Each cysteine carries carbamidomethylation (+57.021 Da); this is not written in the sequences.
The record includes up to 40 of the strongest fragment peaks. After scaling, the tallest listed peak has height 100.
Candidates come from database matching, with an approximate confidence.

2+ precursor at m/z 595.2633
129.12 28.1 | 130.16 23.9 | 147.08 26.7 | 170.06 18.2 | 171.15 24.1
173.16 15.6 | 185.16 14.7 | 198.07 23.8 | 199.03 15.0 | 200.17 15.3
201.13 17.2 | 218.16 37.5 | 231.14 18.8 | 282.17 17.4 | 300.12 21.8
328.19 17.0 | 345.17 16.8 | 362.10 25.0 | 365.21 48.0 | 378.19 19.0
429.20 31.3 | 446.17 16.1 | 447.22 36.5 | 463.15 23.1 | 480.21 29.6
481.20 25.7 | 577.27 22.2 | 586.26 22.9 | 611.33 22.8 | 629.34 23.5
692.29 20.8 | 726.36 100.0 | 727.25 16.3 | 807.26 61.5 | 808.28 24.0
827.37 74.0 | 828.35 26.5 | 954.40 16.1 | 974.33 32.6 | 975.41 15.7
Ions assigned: y1 = 147.08 | y2 = 218.16 | y3 = 365.21 | y4 = 480.21 | y6 = 726.36 | y7 = 827.37 | y8 = 974.33 | y1-H2O = 129.12 | y2-H2O = 200.17 | y2-NH3 = 201.13 | y4-NH3 = 463.15 | b2-H2O = 198.07 | b3-H2O = 345.17 | b4-H2O = 446.17 | b4-NH3 = 447.22 | b6-H2O = 692.29 | b7-H2O = 807.26 | b8-H2O = 954.40 | b5-H2O or y5-H2O = 577.27 | p-H2O++ = 586.26 | y6 13C = 727.25 | y7 13C = 828.35 | y8 13C = 975.41
Peptide: QSFTMDDFAK
Confidence in the match: 99%
Also possible: none
Molecular formula: C52H76N12O18S
Calculated mass: 1188.5121 Da
Precursor mass error: -0.1 ppm
Intensity explained: 67%
Bond coverage: 7 of 9
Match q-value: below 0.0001
Source protein: SSU ribosomal protein S1P (Tery_2502, Q111W5)
Organism: Trichodesmium erythraeum
Precursor neutral mass: 1188.512 Da

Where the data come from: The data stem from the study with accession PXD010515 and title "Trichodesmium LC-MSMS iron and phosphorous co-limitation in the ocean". Sample species: Trichodesmium erythraeum IMS101. Sample conditions: strain: IMS101. The proteins underwent trypsin digestion. Measurements were performed with Orbitrap Fusion as the instrument. Fragment masses are of low resolution, good to about 0.5 m/z.